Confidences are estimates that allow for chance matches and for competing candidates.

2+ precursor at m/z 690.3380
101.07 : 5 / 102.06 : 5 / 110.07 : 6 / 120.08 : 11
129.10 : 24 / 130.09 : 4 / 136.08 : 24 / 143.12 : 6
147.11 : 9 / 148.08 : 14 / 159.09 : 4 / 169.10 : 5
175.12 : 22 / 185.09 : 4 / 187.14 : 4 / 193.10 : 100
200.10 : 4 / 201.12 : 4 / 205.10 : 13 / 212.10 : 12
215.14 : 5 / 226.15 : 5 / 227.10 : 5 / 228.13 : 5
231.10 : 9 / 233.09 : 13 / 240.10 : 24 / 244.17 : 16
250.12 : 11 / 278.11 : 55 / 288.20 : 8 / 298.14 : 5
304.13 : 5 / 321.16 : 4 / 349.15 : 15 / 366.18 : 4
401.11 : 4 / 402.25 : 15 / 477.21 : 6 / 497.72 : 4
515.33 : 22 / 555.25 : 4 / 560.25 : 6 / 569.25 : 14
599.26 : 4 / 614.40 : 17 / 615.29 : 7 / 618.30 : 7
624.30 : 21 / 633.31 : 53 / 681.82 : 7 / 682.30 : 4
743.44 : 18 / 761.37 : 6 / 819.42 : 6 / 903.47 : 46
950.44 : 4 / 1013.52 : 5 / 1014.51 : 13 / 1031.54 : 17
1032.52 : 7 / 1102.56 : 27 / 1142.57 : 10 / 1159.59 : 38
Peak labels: {"immonium Q": 101.07, "immonium E": 102.06, "immonium Y": 136.08, "y1+": 175.12, "a1+": 193.10, "internal AQ": 200.10, "internal IN": 228.13, "a2+": 250.12, "b2+": 278.11, "y2+": 288.20, "a3+": 321.16, "b3+": 349.15, "y3+": 402.25, "b4+": 477.21, "y4+": 515.33, "y5+": 614.40, "y6+": 743.44, "y7+": 903.47, "y8-H2O+": 1013.52, "y8-NH3+": 1014.51, "y8+": 1031.54, "y9+": 1102.56, "y10-NH3+": 1142.57, "y10+": 1159.59}
Interpretation: (+57.02)-YGAQC(+57.02)EVINLR
Estimated confidence: 85%
Close rivals: other (prob. 15%)
Modified residues: carbamidomethylation on the N-terminus and carbamidomethylation on C5; Calculated mass: 1378.6663 Da; Precursor error: -3.5 ppm; Intensity explained: 57%; Bond coverage: 10 of 10; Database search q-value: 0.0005; From protein: Pyruvate dehydrogenase E1 component subunit beta (BJF96_g3642, A0A2J8DTF1); Species: Verticillium dahliae

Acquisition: Species: Verticillium dahliae JR2. The sample: strain: JR2; material: mycelium; medium: simulated xylem medium; time: 2 days; extract: GFP pull-down eluate. Digested with trypsin. Instrument of acquisition: Q Exactive HF. The peak lists were processed by MaxQuant, which moves fragments of known charge to their 1+ m/z.